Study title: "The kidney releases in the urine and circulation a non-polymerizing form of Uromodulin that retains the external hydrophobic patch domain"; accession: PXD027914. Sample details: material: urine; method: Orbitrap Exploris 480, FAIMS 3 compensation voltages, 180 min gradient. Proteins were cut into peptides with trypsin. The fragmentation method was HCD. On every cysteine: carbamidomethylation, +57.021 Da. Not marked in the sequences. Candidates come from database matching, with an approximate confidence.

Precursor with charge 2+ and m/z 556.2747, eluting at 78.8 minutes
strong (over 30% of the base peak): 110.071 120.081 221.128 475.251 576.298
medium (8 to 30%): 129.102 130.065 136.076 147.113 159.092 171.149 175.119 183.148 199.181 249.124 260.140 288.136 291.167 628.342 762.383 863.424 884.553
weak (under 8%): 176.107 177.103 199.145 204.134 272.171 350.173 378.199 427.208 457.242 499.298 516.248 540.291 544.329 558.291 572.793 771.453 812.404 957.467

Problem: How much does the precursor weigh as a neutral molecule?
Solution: (m/z − 1.00728) × 2 = 1110.535 Da.

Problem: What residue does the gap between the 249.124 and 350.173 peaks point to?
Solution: Taking the difference yields 101.049, in agreement with threonine (T), residue mass 101.048.

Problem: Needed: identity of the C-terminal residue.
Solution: K, lysine.

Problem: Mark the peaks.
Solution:
* 120.081 = Imm-F
* 129.102 = y(1)-18
* 147.113 = y(1)
* 159.092 = Imm-W
* 204.134 = y(2)
* 221.128 = a(2)
* 249.124 = b(2)
* 260.140 = int(TW-28)
* 288.136 = int(TW)
* 291.167 = y(3)
* 350.173 = b(3)
* 378.199 = y(4)
* 457.242 = y(5)-18
* 475.251 = y(5)
* 558.291 = y(6)-18
* 576.298 = y(6)
* 762.383 = y(7)
* 863.424 = y(8)

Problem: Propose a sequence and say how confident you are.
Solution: {"TFTWTPSSGK": "99%"}

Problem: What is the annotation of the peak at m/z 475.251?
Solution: The ion at m/z 475.251 is y(5), corresponding to the last 5 residues (PSSGK), charge 1+.

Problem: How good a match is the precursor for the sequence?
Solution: The theoretical m/z is 556.2746, which gives an error of +0.2 ppm.

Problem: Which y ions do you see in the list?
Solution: y1, y2, y3, y4, y5, y6, y7 and y8.